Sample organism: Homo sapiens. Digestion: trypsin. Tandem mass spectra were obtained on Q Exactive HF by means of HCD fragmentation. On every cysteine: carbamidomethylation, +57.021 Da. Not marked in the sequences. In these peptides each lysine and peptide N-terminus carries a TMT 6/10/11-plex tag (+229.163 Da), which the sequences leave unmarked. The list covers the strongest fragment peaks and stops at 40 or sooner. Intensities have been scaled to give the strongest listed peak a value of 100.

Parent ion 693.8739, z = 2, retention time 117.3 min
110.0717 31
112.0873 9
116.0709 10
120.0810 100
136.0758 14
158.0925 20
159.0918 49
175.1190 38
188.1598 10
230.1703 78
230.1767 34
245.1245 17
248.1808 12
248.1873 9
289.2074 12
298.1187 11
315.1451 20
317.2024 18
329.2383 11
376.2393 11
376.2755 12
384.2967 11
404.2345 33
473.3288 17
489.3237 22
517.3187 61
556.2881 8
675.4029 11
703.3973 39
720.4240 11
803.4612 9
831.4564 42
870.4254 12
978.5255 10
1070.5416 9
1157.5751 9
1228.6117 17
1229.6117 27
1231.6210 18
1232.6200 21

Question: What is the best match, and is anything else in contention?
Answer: SSIWQFFSR (prob. 99%)

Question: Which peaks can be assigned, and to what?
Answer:
- y1, 175.1190
- y4, 556.2881
- y6, 870.4254
- y8, 1070.5416
- b1, 317.2024
- b2, 404.2345
- b3, 517.3187
- b4, 703.3973
- b5, 831.4564
- b6, 978.5255
- y1-NH3, 158.0925
- y2-NH3, 245.1245
- a1, 289.2074
- a2, 376.2393
- a3, 489.3237
- a4, 675.4029
- a5, 803.4612
- int. WQ, 315.1451
- immonium R-NH3, 112.0873
- immonium F, 120.0810
- immonium W, 159.0918
- intact tag, 230.1703